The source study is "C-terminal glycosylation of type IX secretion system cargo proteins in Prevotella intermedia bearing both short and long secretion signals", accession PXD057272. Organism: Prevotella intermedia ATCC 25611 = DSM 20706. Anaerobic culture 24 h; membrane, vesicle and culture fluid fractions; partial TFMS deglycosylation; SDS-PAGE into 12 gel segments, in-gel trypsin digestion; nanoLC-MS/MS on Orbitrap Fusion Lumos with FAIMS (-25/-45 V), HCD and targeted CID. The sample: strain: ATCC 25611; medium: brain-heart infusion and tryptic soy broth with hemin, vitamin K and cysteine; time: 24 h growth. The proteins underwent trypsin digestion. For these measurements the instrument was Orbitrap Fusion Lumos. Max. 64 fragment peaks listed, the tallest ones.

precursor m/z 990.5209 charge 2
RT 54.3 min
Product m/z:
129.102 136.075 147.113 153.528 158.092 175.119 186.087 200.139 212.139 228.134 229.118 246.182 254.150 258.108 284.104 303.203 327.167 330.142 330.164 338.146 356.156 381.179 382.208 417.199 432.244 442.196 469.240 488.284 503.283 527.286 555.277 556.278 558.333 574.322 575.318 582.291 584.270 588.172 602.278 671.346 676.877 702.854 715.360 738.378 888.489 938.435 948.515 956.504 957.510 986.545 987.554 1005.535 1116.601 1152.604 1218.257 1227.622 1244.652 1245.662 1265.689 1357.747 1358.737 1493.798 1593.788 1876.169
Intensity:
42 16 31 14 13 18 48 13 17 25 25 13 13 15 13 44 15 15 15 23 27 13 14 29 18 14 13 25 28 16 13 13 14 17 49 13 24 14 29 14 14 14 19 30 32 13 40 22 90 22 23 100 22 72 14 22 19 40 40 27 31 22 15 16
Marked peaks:
y1+ +K 147.113
y2+ +V 246.182
y4+ +NQ 488.284
y5+ +S 575.318
y6+ +Y 738.378
y8+ +PL 948.515
y9+ +G 1005.535
y10+ +F 1152.604
y11+ +I 1265.689
y13+ +DI 1493.798
b2+ +NA 186.087
b6+ 602.278
b7+ +I 715.360
y1-H2O+ 129.102
b4-H2O+ 356.156
b5-H2O+ 469.240
b6-H2O+ 584.270
b9-H2O+ 957.510
a2+ 158.092
int. QV-CO 200.139
int. QV 228.134
int. LD 229.118
int. SNQ 330.142
int. TLD 330.164
int. STLD 417.199
immonium Y 136.075
What it could be:
1. NASTLDIIFGPLYSNQVK, probability 0.99
Elemental formula: C90H142N22O28
Calculated mass: 1979.0364 Da
Precursor error: -4.6 ppm
Cleavages seen: 12 of 17
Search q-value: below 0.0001
Precursor neutral mass: 1979.027 Da